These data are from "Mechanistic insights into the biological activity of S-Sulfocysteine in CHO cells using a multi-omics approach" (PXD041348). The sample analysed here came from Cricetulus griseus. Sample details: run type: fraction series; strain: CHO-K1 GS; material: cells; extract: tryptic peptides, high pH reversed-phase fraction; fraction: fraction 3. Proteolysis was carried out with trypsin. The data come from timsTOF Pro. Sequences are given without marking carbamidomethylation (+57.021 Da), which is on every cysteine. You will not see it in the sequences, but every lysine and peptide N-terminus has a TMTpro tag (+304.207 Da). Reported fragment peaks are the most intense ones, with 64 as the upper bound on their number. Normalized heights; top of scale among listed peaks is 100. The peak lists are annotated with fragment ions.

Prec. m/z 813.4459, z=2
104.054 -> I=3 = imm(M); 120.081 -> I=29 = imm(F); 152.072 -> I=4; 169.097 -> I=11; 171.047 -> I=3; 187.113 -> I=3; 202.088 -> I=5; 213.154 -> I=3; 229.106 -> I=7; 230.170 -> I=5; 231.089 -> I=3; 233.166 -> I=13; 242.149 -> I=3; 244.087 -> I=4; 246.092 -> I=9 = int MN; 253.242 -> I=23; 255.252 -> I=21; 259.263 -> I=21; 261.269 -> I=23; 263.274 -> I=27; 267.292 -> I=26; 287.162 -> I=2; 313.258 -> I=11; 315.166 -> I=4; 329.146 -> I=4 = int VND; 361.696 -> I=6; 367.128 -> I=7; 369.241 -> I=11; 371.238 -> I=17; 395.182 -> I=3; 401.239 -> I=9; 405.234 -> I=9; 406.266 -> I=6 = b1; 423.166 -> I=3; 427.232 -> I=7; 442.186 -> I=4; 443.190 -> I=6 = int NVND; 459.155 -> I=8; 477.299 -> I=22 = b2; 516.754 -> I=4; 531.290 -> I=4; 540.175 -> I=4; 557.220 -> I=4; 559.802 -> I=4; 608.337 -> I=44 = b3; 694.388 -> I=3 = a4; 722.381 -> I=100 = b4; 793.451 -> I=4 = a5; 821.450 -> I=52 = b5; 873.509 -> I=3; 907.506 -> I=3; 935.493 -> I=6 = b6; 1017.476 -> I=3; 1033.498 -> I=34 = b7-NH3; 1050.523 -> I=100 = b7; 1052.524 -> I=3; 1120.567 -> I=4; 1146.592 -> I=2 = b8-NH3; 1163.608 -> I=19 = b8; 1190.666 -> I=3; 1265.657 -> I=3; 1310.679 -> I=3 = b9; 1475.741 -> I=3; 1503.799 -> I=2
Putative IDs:
#1 TAMNVNDLFLAI (prob. 0.99)
Modified residues: only the fixed ones
Formula: C67[13C]7H121N15[15N]2O21S
Monoisotopic mass: 1624.8819 Da
Intensity explained: 56%
Bond coverage: 9 of 11
Protein: small monomeric GTPase (Rab5b, G3HRK4)
Location: 166-177
Protein's organism: Cricetulus griseus
Residues whose order the peaks leave open: L10-I12